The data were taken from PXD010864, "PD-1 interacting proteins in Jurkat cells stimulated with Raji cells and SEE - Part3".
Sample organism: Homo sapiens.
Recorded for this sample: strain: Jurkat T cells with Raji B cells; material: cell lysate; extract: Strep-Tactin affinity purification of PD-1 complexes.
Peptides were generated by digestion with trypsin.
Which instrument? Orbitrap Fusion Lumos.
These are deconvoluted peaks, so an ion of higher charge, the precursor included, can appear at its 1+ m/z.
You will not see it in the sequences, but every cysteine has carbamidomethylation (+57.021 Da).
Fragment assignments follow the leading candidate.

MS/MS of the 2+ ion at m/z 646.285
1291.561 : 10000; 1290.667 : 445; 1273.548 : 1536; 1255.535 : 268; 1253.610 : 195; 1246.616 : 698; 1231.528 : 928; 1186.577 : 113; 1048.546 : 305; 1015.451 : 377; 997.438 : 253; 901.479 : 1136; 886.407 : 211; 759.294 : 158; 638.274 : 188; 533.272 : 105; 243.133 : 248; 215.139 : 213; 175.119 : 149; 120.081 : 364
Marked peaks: immonium F 120.08 | y1+ 175.12 | y4-NH3+ 533.27 | y8-H2O+ 997.44 | y8+ 1015.45 | precursor+ 1291.56
Matches: {"FEELNADLFR plus a calcium ion in place of two protons (+37.947 Da), site not determined": "40%"}
Observed mass: 1290.555 Da